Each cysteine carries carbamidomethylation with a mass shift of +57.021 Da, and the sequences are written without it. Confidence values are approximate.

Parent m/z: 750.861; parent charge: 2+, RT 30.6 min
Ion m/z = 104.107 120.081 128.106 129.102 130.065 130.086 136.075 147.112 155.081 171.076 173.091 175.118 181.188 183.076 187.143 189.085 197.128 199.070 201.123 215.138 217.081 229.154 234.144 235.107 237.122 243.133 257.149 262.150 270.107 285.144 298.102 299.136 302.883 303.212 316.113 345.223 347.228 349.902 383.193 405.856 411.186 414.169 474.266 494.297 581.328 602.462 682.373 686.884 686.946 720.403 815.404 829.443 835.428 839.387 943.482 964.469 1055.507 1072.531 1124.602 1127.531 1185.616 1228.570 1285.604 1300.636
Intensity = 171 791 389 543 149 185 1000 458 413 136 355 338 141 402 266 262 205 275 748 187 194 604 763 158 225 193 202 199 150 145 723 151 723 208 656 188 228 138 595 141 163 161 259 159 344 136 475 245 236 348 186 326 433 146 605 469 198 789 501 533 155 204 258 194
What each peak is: 147.112 = y(1), 234.144 = y(2), 347.228 = y(3), 494.297 = y(4), 581.328 = y(5), 682.373 = y(6), 829.443 = y(7), 943.482 = y(8), 1072.531 = y(9), 1185.616 = y(10), 1300.636 = y(11), 316.113 = b(3), 129.102 = y(1)-H2O, 130.086 = y(1)-NH3, 1055.507 = y(9)-NH3, 183.076 = b(2)-H2O, 298.102 = b(3)-H2O, 411.186 = b(4)-H2O, 173.091 = a(2), 120.081 = imm(F)
Best candidate: EADIQ(+0.98)NFTSFISK (98%)
Modifications: deamidation on Q5
Molecular formula: C67H101N15O24
Monoisotopic mass: 1499.7144 Da
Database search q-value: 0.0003
Protein match: Enoyl-CoA delta isomerase 1, mitochondrial (Eci1, P42125)
Protein positions: 258-270
Taxon: Mus musculus
Order not fixed by the main ion series: E1-A2

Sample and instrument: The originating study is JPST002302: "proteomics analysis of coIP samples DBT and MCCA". The biological material was derived from Mus musculus. Digestion enzyme: trypsin. Measured on Q Exactive (HCD).